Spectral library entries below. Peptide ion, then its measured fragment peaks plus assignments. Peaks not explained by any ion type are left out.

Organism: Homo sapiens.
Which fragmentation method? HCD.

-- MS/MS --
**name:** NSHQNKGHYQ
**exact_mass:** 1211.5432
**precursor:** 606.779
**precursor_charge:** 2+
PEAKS
110.072 <1000> imm. H; 130.050 <89> y1-NH3; 136.075 <250> imm. Y; 147.076 <516> y1; 174.087 <84> a2;
195.087 <144> internal GH; 225.097 <175> internal SH; 266.124 <85> internal HQ; 291.119 <67> b5²⁺; 293.112 <56> y2-NH3;
301.131 <60> internal HY; 310.140 <619> y2; 321.130 <212> b3-H2O; 322.114 <55> b3-NH3; 339.141 <191> b3;
443.702 <75> b8-NH3²⁺; 447.197 <207> y3; 452.211 <79> b8²⁺; 467.201 <180> b4; 497.728 <61> y8-NH3²⁺;
504.220 <86> y4; 506.242 <473> y8²⁺; 525.232 <153> b9-NH3²⁺; 533.744 <240> b9²⁺; 549.751 <62> y9²⁺;
597.771 <72> precursor-H2O²⁺; 598.265 <233> precursor-NH3²⁺; 632.312 <145> y5; 746.352 <238> y6; 857.391 <282> y7-NH3;
875.415 <158> a8; 903.409 <149> b8
Assignment confidence: 99%

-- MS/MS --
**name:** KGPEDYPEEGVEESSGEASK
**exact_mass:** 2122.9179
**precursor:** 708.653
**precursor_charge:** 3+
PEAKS
129.103 <229> y1-H2O; 136.077 <26> imm. Y; 187.073 <51> internal EG; 227.104 <89> internal PE; 234.146 <152> y2;
241.084 <65> internal EE-H2O; 259.095 <45> internal EE; 305.184 <208> y3; 356.149 <72> internal PEE; 413.171 <44> internal PEEG;
434.229 <48> y4; 458.709 <60> b8²⁺; 491.255 <307> y5; 523.232 <92> b9²⁺; 551.742 <295> b10²⁺;
578.286 <393> y6; 665.314 <683> y7; 672.301 <76> b6-H2O; 690.318 <450> b6; 776.345 <157> y8-H2O;
794.357 <574> y8; 905.394 <209> y9-H2O; 916.411 <365> b8; 923.400 <822> y9; 1022.462 <66> y10;
1045.461 <177> b9; 1079.498 <70> y11; 1084.463 <84> b10-H2O; 1102.476 <1000> b10; 1201.553 <198> b11
Assignment confidence: 99%